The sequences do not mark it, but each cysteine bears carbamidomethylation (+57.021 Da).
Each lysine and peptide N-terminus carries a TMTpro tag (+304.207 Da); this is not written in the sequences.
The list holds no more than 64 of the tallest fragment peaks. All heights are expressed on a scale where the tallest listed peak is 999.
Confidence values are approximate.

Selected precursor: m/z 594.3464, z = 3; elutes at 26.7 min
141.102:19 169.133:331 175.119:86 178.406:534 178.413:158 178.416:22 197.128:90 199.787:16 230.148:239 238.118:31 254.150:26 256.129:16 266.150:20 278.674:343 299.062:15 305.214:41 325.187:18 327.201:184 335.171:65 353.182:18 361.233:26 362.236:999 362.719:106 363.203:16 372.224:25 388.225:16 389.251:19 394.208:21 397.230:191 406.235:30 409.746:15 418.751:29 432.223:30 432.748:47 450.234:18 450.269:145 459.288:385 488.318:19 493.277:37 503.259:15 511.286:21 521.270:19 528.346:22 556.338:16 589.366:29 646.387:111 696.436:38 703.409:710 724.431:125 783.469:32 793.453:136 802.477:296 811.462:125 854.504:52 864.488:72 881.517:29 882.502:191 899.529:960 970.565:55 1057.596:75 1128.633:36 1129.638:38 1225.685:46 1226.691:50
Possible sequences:
  GPPPASAPVGGTVTLR (confidence 99%)
Mass error: +0.3 ppm | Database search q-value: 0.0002 | Protein match: Protein WWC3 (WWC3, Q9ULE0) | Location: 657-672 | Neutral mass: 1780.017 Da | Stretches of unproven order: T14-L15
Ions assigned:
  169.13 int. PV-CO
  175.12 y1+
  197.13 int. PV
  238.12 int. PAS-H2O
  254.15 int. PVG
  256.13 int. PAS
  266.15 int. PPA
  305.21 intact tag
  325.19 int. APVG
  353.18 int. PPAS
  362.24 b1+
  363.20 int. PPPA
  372.22 y3-NH3+
  389.25 y3+
  450.23 int. PPPAS
  450.27 y9++
  459.29 b2+
  488.32 y4+
  511.29 int. PVGGTV
  521.27 int. PPPASA
  528.35 a3+
  556.34 b3+
  589.37 y5+
  646.39 y6+
  696.44 a5+
  703.41 y7+
  724.43 b5+
  783.47 a6+
  793.45 b6-H2O+
  802.48 y8+
  811.46 b6+
  854.50 a7+
  864.49 b7-H2O+
  881.52 y9-H2O+
  882.50 b7+
  899.53 y9+
  970.57 y10+
  1057.60 y11+
  1128.63 y12+
  1129.64 y12+ 13C
  1225.69 y13+
  1226.69 y13+ 13C

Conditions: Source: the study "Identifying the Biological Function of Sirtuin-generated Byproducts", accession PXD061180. Material from Homo sapiens was analysed. Experimental condition: strain: HCT116; material: cell lysate; extract: soluble fraction after 48-58 °C heat gradient; multiplexed treatments: water control, O-acetyl-ADP-ribose, ADP-ribose, nicotinamide, NAD, AMP (1 mM each). Proteins were digested with trypsin. Acquisition: HCD on Orbitrap Fusion Lumos.